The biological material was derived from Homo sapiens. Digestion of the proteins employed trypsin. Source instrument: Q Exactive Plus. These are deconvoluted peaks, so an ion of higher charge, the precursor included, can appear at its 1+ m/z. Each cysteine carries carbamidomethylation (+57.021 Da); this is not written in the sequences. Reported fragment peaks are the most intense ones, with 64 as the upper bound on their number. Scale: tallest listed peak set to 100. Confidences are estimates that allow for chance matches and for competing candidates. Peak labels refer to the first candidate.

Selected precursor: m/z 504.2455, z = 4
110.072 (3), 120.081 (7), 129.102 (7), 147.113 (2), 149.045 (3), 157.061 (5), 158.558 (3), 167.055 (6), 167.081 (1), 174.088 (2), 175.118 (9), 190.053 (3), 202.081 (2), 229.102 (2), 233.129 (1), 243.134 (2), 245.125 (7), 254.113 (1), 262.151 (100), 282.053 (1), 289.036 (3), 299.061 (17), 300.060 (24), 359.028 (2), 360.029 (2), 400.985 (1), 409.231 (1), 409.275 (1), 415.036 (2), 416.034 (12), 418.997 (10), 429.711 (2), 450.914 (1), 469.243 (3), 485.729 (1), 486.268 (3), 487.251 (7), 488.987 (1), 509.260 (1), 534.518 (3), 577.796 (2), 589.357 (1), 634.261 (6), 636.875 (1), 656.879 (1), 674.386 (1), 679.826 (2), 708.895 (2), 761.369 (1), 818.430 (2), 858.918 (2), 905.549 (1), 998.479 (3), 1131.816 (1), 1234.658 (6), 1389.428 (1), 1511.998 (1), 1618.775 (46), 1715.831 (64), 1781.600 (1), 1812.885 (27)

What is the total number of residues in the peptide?
17 amino acid residues.

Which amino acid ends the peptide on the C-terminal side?
Arginine (R)

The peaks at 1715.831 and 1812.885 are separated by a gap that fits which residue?
The two peaks differ by 97.054; this matches proline (P), residue mass 97.053.

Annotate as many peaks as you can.
- immonium H, 110.07
- immonium F, 120.08
- a2, 174.09
- y1, 175.12
- b2, 202.08
- y14⁴⁺, 429.71
- y8²⁺, 509.26
- y9²⁺, 577.80
- y11²⁺, 679.83
- y12²⁺, 761.37
- y13, 1618.78
- y14, 1715.83
- y15, 1812.89

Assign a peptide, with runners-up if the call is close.
NSPPPYGFHLSPEEMRR (prob. 99%)